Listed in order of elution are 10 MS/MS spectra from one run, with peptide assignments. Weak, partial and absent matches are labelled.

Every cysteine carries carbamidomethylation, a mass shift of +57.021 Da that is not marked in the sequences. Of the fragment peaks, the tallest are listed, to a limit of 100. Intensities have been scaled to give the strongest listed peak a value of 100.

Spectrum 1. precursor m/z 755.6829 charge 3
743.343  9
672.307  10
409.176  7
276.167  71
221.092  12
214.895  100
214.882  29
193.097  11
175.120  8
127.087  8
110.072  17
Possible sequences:
1. GYLGPPHQGPPM(ox)HHASGHDTR | 0.90
Explained intensity: 49%
Bonds covered: 5 of 20
Precursor neutral mass: 2264.027 Da
Labelled peaks:
- H immonium, 110.072
- y1, 175.120
- a2, 193.097
- b2, 221.092
- y2, 276.167
- y6, 672.307
- y7, 743.343

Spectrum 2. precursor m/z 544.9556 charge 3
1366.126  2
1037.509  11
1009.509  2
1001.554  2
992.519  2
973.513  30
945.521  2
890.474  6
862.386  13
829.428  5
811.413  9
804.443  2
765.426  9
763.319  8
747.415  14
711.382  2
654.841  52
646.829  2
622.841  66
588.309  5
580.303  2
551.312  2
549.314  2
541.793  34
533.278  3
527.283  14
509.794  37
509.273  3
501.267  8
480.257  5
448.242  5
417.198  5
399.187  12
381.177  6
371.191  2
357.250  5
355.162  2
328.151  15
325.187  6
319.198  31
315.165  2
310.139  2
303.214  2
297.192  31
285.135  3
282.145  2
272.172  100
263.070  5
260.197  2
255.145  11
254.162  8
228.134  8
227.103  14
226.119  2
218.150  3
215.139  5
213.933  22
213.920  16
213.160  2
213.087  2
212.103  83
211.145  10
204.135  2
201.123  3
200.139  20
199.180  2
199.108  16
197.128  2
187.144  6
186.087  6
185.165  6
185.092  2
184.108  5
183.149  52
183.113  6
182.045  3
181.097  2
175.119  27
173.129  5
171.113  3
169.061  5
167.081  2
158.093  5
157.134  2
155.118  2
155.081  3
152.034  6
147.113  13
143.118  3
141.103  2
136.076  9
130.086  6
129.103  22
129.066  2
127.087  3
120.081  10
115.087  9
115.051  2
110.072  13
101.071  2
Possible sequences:
1. GGPLPEPRPLM(ox)AEPR | 0.99
Explained intensity: 47%
Bonds covered: 7 of 14
Precursor neutral mass: 1631.845 Da
Labelled peaks:
- b2, 115.051
- y1-17, 158.093
- y1, 175.119
- a3, 184.108
- b3, 212.103
- y2-18, 254.162
- y2-17, 255.145
- y2, 272.172
- a4, 297.192
- b4, 325.187
- int. PEPR, 480.257
- y9-64^2+, 509.794
- b6-18, 533.278
- y9^2+, 541.793
- y11-64^2+, 622.841
- y11^2+, 654.841
- y12^2+, 711.382
- y7-64, 765.426
- b8, 804.443
- y7-18, 811.413
- y7, 829.428

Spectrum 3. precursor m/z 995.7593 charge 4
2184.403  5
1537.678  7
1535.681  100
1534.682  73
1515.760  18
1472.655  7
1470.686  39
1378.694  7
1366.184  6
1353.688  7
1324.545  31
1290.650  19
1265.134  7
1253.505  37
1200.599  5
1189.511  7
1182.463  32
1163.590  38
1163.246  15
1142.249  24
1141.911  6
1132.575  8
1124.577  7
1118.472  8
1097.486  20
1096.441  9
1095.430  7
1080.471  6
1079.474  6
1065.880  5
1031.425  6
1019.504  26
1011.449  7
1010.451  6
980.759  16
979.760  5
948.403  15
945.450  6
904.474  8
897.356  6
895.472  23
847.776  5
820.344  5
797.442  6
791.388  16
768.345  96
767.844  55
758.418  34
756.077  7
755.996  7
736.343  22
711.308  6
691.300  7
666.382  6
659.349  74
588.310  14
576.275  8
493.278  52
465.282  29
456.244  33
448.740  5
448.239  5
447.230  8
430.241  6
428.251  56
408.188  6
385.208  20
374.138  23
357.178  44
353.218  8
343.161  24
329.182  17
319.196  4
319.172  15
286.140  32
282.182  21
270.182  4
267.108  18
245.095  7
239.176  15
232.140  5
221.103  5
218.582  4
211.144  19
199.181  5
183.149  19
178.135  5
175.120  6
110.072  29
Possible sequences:
1. LIEHPSSSHQM(ox)LSEIRPQAIEQVQTQTHVASAPASR | 0.90
Explained intensity: 24%
Bonds covered: 10 of 35
Precursor neutral mass: 3979.008 Da
Labelled peaks:
- H immonium, 110.072
- y1, 175.120
- a2, 199.181
- y6-17^2+, 286.140
- y4, 430.241
- y9^2+, 448.239
- y9^2+ iso1, 448.740
- a4, 465.282
- b4, 493.278
- y6, 588.310
- y7, 659.349
- y8, 758.418
- y9, 895.472
- precursor-64^4+, 979.760
- y11, 1124.577
- y32^3+, 1163.246
- y32^3+ iso1, 1163.590
- b21^2+, 1200.599
- y13, 1353.688

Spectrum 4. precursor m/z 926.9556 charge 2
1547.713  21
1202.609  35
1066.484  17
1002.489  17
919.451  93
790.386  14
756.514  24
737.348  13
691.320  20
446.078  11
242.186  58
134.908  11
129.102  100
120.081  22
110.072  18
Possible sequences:
1. LKTEDSLM(ox)PEEEFLR | 0.90
Explained intensity: 60%
Bonds covered: 4 of 14
Precursor neutral mass: 1851.897 Da
Labelled peaks:
- F immonium, 120.081
- b2, 242.186
- y11^2+, 691.320
- y7, 919.451
- y8-64, 1002.489
- y8, 1066.484
- y10-64, 1202.609
- b13-18, 1547.713

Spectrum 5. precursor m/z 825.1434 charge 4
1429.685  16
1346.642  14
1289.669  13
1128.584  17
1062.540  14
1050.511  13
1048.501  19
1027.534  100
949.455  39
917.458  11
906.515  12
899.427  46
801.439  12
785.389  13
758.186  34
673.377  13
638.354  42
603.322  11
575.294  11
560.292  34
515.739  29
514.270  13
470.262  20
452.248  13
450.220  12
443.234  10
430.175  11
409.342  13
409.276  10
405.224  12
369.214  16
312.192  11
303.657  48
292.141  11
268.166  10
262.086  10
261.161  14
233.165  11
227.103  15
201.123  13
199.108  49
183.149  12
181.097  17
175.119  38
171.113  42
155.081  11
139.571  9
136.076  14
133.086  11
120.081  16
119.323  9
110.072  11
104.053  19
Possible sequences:
1. TPIGTPAM(ox)NMATPTPGHIM(ox)SMTPEQLQAWR | 0.40
2. TPLGTPAM(ox)NMATPTPGHLM(ox)SMTPEQLQAWR | 0.40
3. TPIGTPAM(ox)NMATPTPGHIMSM(ox)TPEQLQAWR | 0.05
4. TPIGTPAMNM(ox)ATPTPGHIM(ox)SMTPEQLQAWR | 0.05
Precursor neutral mass: 3296.544 Da
Labelled peaks under the best match:
- M immonium, 104.053
- H immonium, 110.072
- int. PG, 155.081
- a2, 171.113
- y1, 175.119
- b2-18, 181.097
- b2, 199.108
- int. PE, 227.103
- int. M(ox)N, 262.086
- int. PIG, 268.166
- int. PGH, 292.141
- b3, 312.192
- b4, 369.214
- int. PGHI, 405.224
- int. PAM(ox)N, 430.175
- b5-18, 452.248
- b5, 470.262
- y8^2+, 514.270
- y4, 560.292
- int. PTPGHI, 603.322
- b7, 638.354
- y5, 673.377
- b8, 785.389
- y6, 801.439
- b9, 899.427
- y16-64^2+, 917.458
- y16^2+, 949.455
- y8, 1027.534
- y18^2+, 1048.501
- y9, 1128.584
- y11, 1346.642
- y12-64, 1429.685

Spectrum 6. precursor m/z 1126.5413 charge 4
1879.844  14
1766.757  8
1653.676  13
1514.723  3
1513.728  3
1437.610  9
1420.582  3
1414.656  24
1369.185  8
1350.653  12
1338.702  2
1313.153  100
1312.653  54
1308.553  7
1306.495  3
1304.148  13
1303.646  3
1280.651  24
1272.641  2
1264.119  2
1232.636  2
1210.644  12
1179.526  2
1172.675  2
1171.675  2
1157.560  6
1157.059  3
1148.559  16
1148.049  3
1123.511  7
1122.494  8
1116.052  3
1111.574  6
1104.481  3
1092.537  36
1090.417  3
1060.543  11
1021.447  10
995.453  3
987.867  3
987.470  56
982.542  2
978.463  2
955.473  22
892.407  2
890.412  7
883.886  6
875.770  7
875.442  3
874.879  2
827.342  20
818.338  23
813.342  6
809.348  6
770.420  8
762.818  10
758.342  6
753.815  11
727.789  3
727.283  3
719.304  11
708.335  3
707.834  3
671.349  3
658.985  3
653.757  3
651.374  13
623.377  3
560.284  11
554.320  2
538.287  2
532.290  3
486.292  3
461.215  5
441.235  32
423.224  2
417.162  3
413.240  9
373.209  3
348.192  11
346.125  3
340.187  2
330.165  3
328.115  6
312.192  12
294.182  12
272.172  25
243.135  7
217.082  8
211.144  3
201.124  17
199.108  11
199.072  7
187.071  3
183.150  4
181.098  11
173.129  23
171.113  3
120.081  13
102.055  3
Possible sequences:
1. SLFGDDEKETGEESEIIPTLEPLPPHEVPGHQSVFM(ox)NEPR | 0.99
Explained intensity: 87%
Bonds covered: 22 of 39
Precursor neutral mass: 4502.136 Da
Labelled peaks:
- E immonium, 102.055
- F immonium, 120.081
- int. PT-28, 171.113
- a2, 173.129
- int. PT-18, 181.098
- int. IP-28, 183.150
- int. GE, 187.071
- int. ES-18, 199.072
- int. PT, 199.108
- b2, 201.124
- int. IP, 211.144
- int. ES, 217.082
- int. EI, 243.135
- y2, 272.172
- int. IPT-18, 294.182
- int. IPT, 312.192
- int. EES-18, 328.115
- int. SEI, 330.165
- int. LEP, 340.187
- int. EES, 346.125
- b3, 348.192
- int. ETGE, 417.162
- int. PTLE, 441.235
- int. PPHE, 461.215
- int. PTLEP, 538.287
- int. PPHEV, 560.284
- int. PTLEPL, 651.374
- int. PLPPHE, 671.349
- y12^2+, 707.834
- y12^2+ iso1, 708.335
- b13^2+, 719.304
- b14-18^2+, 753.815
- b14^2+, 762.818
- b15-18^2+, 818.338
- b15^2+, 827.342
- b16-18^2+, 874.879
- y23^3+, 875.442
- y23^3+ iso1, 875.770
- b16^2+, 883.886
- y15^2+, 890.412
- b8, 892.407
- y17-64^2+, 955.473
- y17-18^2+, 978.463
- y17^2+, 987.470
- y8, 995.453
- b9, 1021.447
- y19-64^2+, 1060.543
- y19^2+, 1092.537
- b10-18, 1104.481
- b10, 1122.494
- y9, 1123.511
- y20-18^2+, 1148.049
- y20^2+, 1157.059
- y20^2+ iso1, 1157.560
- b11, 1179.526
- y22^2+, 1264.119
- y23-64^2+, 1280.651
- y23-18^2+, 1303.646
- y23-17^2+, 1304.148
- b12, 1308.553
- y23^2+, 1312.653
- y23^2+ iso1, 1313.153
- y12-64, 1350.653
- y24^2+, 1369.185
- y12, 1414.656
- b13-17, 1420.582
- b13, 1437.610
- y13, 1513.728
- y13 iso1, 1514.723
- b15, 1653.676
- b16, 1766.757
- b17, 1879.844

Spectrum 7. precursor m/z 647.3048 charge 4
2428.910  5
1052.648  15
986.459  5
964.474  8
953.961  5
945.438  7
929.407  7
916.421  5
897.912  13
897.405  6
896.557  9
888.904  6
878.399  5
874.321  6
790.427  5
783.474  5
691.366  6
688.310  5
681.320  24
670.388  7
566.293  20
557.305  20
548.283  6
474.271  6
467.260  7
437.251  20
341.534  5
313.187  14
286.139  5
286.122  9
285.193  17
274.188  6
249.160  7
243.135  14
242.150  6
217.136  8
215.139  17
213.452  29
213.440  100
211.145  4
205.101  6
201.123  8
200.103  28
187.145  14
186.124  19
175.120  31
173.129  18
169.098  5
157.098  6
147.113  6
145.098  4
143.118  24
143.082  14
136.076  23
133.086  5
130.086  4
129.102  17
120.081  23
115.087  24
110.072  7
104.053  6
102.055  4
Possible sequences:
1. AAGLATMISTM(ox)RPDIDNMDEYVR | 0.55
2. AAGLATMISTMRPDIDNM(ox)DEYVR | 0.35
Localization is not certain.
Precursor neutral mass: 2585.190 Da
Labelled peaks under the best match:
- E immonium, 102.055
- M immonium, 104.053
- a2, 115.087
- Y immonium, 136.076
- b2, 143.082
- y1, 175.120
- b3, 200.103
- int. AGL, 242.150
- y2, 274.188
- a4, 285.193
- b4, 313.187
- y3, 437.251
- b6-18, 467.260
- y4-18, 548.283
- y4, 566.293
- y5, 681.320
- y15-64^2+, 897.405
- y15^2+, 929.407

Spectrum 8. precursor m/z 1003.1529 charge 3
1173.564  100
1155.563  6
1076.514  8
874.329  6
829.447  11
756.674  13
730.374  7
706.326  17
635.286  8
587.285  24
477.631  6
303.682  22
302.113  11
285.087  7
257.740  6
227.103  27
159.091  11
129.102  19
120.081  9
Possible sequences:
1. WDEYGEIIKPEDFLVPELQATEEEK | 0.60
Precursor neutral mass: 3006.437 Da
Labelled peaks:
- F immonium, 120.081
- y1-18, 129.102
- W immonium, 159.091
- int. PE, 227.103
- b2, 302.113
- y10^2+, 587.285
- y5, 635.286
- y6, 706.326
- y9, 1076.514
- y10-18, 1155.563
- y10, 1173.564

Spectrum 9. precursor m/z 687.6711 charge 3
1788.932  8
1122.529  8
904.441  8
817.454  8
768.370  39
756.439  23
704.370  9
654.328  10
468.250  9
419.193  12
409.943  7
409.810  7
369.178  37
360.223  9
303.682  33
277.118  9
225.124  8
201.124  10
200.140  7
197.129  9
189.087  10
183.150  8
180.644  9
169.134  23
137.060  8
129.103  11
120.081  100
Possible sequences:
1. TSFTPVGDVFELNFM(ox)NVK | 0.90
Explained intensity: 67%
Bonds covered: 5 of 17
Precursor neutral mass: 2059.991 Da
Labelled peaks:
- F immonium, 120.081
- y1-18, 129.103
- int. PV-28, 169.134
- b2, 189.087
- int. PV, 197.129
- int. FE, 277.118
- y3, 360.223
- int. PVGD, 369.178
- b4-18, 419.193
- y5, 654.328
- y6-64, 704.370
- y6, 768.370
- y7-64, 817.454
- b9, 904.441

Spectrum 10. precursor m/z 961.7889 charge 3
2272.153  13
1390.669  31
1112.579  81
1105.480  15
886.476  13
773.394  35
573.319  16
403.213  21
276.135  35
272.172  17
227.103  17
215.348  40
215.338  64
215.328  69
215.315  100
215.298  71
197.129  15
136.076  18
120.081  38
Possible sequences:
1. DSEM(ox)GQQSLLFQIDYPEIAEGIMPR | 0.90
Explained intensity: 48%
Bonds covered: 8 of 24
Precursor neutral mass: 2882.345 Da
Labelled peaks:
- F immonium, 120.081
- Y immonium, 136.076
- int. PE, 227.103
- y2, 272.172
- int. FQ, 276.135
- y3, 403.213
- y5, 573.319
- y7, 773.394
- y8, 886.476
- b10, 1105.480
- y10, 1112.579
- y12, 1390.669

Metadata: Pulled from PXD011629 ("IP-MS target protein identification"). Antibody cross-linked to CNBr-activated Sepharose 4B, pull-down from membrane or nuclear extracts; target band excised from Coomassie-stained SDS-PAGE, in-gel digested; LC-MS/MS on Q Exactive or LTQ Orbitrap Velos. Sample details: material: SDS-PAGE gel band of immunoprecipitate; treatment: immunoprecipitation with monoclonal antibody; extract: antibody pull-down, in-gel digest. Protein digestion was performed with trypsin. Precursors were fragmented using HCD.